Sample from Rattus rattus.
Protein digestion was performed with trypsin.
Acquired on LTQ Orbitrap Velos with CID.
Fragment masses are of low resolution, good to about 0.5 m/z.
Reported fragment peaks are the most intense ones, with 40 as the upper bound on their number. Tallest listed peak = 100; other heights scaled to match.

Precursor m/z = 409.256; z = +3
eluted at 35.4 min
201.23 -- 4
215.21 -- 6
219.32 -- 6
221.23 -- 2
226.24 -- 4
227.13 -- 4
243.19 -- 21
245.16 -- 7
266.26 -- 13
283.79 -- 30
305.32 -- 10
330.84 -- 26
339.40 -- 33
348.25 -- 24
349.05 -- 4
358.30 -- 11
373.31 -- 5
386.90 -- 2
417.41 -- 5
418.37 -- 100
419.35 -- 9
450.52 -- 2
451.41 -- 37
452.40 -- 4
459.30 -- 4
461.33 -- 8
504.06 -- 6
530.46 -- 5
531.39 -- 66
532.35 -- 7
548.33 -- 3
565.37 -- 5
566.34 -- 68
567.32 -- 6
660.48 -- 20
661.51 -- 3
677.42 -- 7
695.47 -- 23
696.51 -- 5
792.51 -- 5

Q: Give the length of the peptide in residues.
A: Number of residues: 7.

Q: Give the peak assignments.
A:
y5 695.47
y5 2+ 348.25
b1 +(+304.21)-L 418.37
b2 +L 531.39
y2-NH3 305.32
y5 13C 696.51

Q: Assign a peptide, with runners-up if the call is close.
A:
  (+304.21)-LLYLPFR, 85%

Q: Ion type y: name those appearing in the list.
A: y5.

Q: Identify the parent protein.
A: Prostatic acid phosphatase (Acp3, P20646, Rattus norvegicus), residues 152 to 158; number of other genes with the same peptide: 1.